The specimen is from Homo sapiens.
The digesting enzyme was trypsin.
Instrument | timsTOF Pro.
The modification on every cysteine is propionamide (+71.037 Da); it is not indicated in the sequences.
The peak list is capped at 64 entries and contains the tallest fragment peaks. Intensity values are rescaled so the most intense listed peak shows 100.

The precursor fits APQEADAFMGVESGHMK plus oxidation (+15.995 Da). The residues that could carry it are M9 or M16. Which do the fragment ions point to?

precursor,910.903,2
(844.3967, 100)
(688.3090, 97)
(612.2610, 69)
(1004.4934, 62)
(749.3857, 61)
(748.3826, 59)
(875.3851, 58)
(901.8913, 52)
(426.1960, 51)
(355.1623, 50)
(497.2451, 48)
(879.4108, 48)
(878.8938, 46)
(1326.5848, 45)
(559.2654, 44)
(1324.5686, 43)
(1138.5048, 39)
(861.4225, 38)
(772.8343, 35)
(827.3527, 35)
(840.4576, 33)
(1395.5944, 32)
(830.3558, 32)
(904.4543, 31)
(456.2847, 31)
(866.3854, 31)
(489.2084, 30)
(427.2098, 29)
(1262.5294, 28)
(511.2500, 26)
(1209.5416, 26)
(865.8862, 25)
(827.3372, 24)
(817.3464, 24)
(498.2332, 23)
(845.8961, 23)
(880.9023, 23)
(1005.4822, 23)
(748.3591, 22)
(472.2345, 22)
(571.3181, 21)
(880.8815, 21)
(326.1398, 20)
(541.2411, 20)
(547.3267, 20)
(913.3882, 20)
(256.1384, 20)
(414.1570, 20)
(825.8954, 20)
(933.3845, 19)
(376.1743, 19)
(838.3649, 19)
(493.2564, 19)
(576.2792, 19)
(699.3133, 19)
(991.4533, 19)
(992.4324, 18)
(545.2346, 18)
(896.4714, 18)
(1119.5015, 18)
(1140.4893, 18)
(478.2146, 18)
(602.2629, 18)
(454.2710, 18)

Take y5 at 559.2654, y6 at 688.3090 and y8 at 844.3967: this evidence fits M9 and not M16. The site of modification is M9; the peptide is APQEADAFM(+15.99)GVESGHMK.

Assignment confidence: 0.99
Labelled peaks: 844.40 = y8; 688.31 = y6; 612.26 = b6; 875.39 = y16 2+; 901.89 = precursor-H2O 2+; 426.20 = b4; 355.16 = int PQE; 497.25 = b5; 559.27 = y5; 1324.57 = y12; 1138.50 = y10; 1395.59 = y13; 830.36 = b8; 866.39 = y16-H2O 2+; 1262.53 = b12; 1209.54 = y11; 472.23 = y4